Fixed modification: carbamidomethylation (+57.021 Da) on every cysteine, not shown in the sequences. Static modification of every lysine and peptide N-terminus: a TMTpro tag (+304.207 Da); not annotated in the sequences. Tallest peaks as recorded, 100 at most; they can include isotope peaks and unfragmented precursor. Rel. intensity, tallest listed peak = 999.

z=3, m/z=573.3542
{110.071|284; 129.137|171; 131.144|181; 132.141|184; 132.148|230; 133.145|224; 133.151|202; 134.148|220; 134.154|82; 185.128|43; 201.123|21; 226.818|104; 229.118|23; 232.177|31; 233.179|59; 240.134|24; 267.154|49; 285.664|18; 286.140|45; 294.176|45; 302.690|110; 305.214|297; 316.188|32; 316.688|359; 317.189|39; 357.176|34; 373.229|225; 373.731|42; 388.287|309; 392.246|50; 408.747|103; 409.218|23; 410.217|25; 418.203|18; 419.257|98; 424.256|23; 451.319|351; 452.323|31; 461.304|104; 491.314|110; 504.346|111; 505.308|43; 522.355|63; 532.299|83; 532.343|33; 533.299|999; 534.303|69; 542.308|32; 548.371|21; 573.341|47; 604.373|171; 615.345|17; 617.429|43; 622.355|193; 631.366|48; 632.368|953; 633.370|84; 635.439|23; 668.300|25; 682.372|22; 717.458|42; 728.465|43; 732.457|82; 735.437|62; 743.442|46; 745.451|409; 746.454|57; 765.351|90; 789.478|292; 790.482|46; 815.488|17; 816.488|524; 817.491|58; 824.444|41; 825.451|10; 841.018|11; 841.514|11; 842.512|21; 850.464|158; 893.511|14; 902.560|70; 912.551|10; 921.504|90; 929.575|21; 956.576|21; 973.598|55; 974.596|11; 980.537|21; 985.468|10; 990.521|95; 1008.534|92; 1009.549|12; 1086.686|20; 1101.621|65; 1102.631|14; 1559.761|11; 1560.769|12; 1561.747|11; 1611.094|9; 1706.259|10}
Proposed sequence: NNVLALGD[Dehydrated]LAK 0.85
Modified residues: dehydration on D8 | Molecular formula: C65[13C]14H134N16[15N]4O21 | Calculated mass: 1717.0383 Da | Bond coverage: 10 of 10 | Measured neutral mass: 1717.041 Da | Order not fixed by the main ion series: none
Interpreted peaks: 533.30: b2, 632.37: b3, 816.49: b5, 745.45: b4, 451.32: y1, 305.21: intact tag, 789.48: y5, 132.15: tag reporter, 133.15: tag reporter, 134.15: tag reporter, 133.15: tag reporter, 132.14: tag reporter, 131.14: tag reporter, 129.14: tag reporter, 604.37: a3, 504.35: y2-H2O, 419.26: b1, 633.37: b3+i, 732.46: y4, 134.15: tag reporter, 902.56: y6, 534.30: b2+i, 522.36: y2, 817.49: b5+i, 746.45: b4+i, 973.60: y7, 790.48: y5+i, 505.31: a2, 185.13: LA internal, 617.43: y3-H2O, 717.46: a4, 452.32: y1+i, 635.44: y3, 929.58: b6, 956.58: y7-NH3, 1086.69: y8, 615.35: b3-NH3, 974.60: y7+i, 912.55: b6-NH3

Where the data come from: Digested with trypsin. The instrument used was Orbitrap Fusion Lumos.